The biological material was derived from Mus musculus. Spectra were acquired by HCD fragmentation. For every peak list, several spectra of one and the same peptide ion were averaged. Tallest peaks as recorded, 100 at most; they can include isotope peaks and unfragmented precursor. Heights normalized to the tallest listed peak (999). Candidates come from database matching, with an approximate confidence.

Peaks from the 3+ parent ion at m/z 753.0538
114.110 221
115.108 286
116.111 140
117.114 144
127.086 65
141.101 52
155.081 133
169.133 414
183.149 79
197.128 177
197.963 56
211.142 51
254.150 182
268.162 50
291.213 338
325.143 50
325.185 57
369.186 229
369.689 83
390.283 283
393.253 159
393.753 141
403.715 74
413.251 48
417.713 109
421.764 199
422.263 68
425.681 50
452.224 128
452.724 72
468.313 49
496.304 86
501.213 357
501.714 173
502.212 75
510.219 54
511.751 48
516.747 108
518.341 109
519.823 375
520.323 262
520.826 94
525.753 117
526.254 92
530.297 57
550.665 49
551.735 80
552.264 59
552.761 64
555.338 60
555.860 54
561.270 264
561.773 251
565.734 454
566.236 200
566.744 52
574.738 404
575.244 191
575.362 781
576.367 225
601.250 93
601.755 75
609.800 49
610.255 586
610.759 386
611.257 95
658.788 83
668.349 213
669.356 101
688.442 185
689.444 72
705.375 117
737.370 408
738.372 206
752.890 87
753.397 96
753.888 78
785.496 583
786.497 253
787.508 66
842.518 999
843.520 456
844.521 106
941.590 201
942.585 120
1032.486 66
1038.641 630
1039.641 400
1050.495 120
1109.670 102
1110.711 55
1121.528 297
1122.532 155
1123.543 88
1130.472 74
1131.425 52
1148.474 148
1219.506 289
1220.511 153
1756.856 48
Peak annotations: y7 842.518, y4 575.362, y9 1038.641, b10 2+ 610.255, y6 785.496, y7 M+1 843.520, b9-H2O 2+ 565.734, PV-CO internal 169.133, b6-H3PO4 737.370, b9 2+ 574.738, y9 M+1 1039.641, b10 2+ M+1 610.759, y9 2+ 519.823, b8-H2O 2+ 501.213, y1 291.213, b10-H3PO4 1121.528, b10 1219.506, reporter 115.108, y2 390.283, b10-H3PO4 2+ 561.270, y9 2+ M+1 520.323, y6 M+1 786.497, b10-H3PO4 2+ M+1 561.773, b6-H3PO4 2+ 369.186, y4 M+1 576.367, reporter 114.110, b5 668.349, b6-H3PO4 M+1 738.372, y8 941.590, b9-H2O 2+ M+1 566.236, y7 2+ 421.764, b9 2+ M+1 575.244, y5 688.442, PVG internal 254.150, PV internal 197.128, b8-H2O 2+ M+1 501.714, y6 2+ 393.253, b10-H3PO4 M+1 1122.532, b10 M+1 1220.511, b9 1148.474, reporter 117.114, y6 2+ M+1 393.753, reporter 116.111, GP internal 155.081, y8 M+1 942.585, b9-H3PO4 1050.495, b9-H3PO4 2+ 525.753, b7-H3PO4 2+ 417.713, y3 518.341, y7 M+2 844.521, y10 1109.670, b5 M+1 669.356, b10 2+ M+2 611.257, y9 2+ M+2 520.826, b10-H2O 2+ 601.250, b9-H3PO4 2+ M+1 526.254, b10-H3PO4 M+2 1123.543, b3 496.304, b11 2+ 658.788, b6-H3PO4 2+ M+1 369.689, PL-CO internal 183.149, b8-H2O 2+ M+2 502.212, b10-H2O 2+ M+1 601.755, b9-H2O 1130.472, y5 M+1 689.444, y7 2+ M+1 422.263, y6 M+2 787.508, GP-CO internal 127.086, y10 2+ 555.338, APVG internal 325.185, b8 2+ 510.219, b9-H2O 2+ M+2 566.744, PL internal 211.142, b4-H2O 2+ 268.162, b11-H3PO4 2+ 609.800, y7-NH3 2+ 413.251
Peptide: (itraq4)-LTHGDS(ph)PSEAPVGPLGQVK(itraq4) (confident, 99%)
Matched intensity: 91%
Species: Mus musculus